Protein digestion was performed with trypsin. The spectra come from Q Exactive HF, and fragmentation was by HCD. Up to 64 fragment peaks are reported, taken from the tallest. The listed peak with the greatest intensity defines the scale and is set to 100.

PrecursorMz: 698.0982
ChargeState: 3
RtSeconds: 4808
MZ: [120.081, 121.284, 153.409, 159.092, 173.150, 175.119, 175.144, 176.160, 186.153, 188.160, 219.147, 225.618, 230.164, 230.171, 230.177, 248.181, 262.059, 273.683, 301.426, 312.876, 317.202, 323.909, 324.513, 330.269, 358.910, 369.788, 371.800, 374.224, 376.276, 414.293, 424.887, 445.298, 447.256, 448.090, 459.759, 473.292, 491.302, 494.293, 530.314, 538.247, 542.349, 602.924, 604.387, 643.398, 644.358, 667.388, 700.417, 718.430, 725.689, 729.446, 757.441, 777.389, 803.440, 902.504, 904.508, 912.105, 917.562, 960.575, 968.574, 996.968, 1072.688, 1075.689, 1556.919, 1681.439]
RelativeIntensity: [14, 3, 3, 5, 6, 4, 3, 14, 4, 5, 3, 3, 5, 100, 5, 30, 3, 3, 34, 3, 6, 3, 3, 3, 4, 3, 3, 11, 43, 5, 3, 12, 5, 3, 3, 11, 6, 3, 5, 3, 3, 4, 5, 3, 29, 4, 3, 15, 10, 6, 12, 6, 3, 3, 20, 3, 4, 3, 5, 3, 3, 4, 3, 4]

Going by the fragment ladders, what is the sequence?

The precursor m/z of 698.0982 at charge 3+ translates to a neutral mass of 2091.273 Da.

y ladder as read from the C-terminus, with water plus a proton (19.018) as the base:
y1 376.276: +357.258 = K(+229.16)
y2 491.302: +115.026 = D
y3 604.387: +113.085 = L/I
y4 718.430: +114.043 = N
y5 1075.689: +357.259 = K(+229.16)
Interval from the last y ion to the full peptide (MH+): 1016.59 = unidentified residues

b series read N-terminus first; origin at a proton (1.007):
b1 317.202: +316.195 = S with the terminal +229.16
b2 374.224: +57.022 = G
b3 473.292: +99.068 = V
b4 530.314: +57.022 = G
b5 644.358: +114.044 = N
b6 757.441: +113.083 = L/I
b7 904.508: +147.067 = F

b 904.508 plus y 1075.689 differs from the neutral mass plus two protons by 113.09 = L/I

So the match is (tmt)-SGVGNIFIK(tmt)NLDK(tmt), and its mass works out to 2091.266 Da. The masses do not tell L from I, so that choice is not read from the ladders.

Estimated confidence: confident
Fragment ions: F immonium 120.081, tag ion 230.171, b1 317.202, b2 374.224, y1 376.276, a3 445.298, b3 473.292, y2 491.302, b4 530.314, y3 604.387, b5 644.358, y4-H2O 700.417, y4 718.430, a6 729.446, b6 757.441, b7 904.508, y5 1075.689